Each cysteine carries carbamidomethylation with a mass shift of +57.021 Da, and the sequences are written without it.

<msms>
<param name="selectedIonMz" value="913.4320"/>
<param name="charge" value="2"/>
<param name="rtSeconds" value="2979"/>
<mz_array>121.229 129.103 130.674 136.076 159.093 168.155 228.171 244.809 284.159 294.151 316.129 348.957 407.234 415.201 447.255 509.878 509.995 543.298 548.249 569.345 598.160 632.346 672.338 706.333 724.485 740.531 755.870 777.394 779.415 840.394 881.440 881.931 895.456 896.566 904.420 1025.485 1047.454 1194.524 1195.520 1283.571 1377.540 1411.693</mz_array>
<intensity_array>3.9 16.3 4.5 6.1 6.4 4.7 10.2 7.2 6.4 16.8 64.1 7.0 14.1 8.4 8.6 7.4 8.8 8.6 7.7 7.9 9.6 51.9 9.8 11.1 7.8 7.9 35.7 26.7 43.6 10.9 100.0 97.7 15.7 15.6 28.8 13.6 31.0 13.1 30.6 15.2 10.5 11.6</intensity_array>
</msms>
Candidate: WEVKEEMDFPQLM(+15.99)K
Confidence: very strong
PTMs: oxidation on M13 | Chemical formula: C82H124N18O25S2 | Theoretical neutral mass: 1824.8426 Da | Error: +3.7 ppm | Matched intensity: 61%
Peak labels:
- y1-H2O, 129.10
- imm W, 159.09
- int(VK), 228.17
- y2, 294.15
- b2, 316.13
- y3, 407.23
- b3, 415.20
- b4, 543.30
- y5, 632.35
- b5, 672.34
- y11^2, 706.33
- y12^2, 755.87
- y6, 779.42
- parent-CH4SO^2, 881.44
- parent-H2O^2, 904.42
- y8, 1025.49
- b8, 1047.45
- b9, 1194.52
- y10, 1283.57

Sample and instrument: Biological source: Homo sapiens. Fragmentation mode: HCD.